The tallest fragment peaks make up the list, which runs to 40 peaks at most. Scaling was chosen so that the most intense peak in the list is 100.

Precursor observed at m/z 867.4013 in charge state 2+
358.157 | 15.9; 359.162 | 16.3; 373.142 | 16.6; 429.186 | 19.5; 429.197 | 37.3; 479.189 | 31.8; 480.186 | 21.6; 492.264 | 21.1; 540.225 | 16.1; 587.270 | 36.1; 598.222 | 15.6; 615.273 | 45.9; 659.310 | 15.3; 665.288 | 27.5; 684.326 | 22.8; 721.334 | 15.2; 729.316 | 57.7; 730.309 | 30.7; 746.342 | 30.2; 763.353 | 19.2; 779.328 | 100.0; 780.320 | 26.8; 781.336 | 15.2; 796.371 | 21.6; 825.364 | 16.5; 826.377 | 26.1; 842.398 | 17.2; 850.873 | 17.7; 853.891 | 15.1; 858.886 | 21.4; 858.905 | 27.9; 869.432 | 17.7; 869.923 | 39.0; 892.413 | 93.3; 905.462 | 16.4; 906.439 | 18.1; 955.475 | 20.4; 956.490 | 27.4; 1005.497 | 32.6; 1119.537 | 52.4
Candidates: {"IEDAWNIINSVC(+57.02)DGK": "99%"}
Monoisotopic mass: 1732.8090 Da; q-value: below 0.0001; Measured neutral mass: 1732.788 Da; Order not fixed by the main ion series: I1-E2, S10-V11, C12-K15
Peak identities: y7 at 779.328 | y8 at 892.413 | b6 at 729.316 | y10 at 1119.537 | b5 at 615.273 | b4 at 429.197 | y9 at 1005.497 | y4 at 479.189 | y13++ at 746.342 | y6 at 665.288 | parent-NH3++ at 858.886 | b8 at 955.475 | b7 at 842.398 | b3 at 358.157

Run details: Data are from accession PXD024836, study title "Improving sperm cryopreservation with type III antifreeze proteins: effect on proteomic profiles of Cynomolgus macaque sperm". Recorded for this sample: organism: Macaca fascicularis; material: sperm. Digestion protease: trypsin. Mass spectrometer used: timsTOF Pro.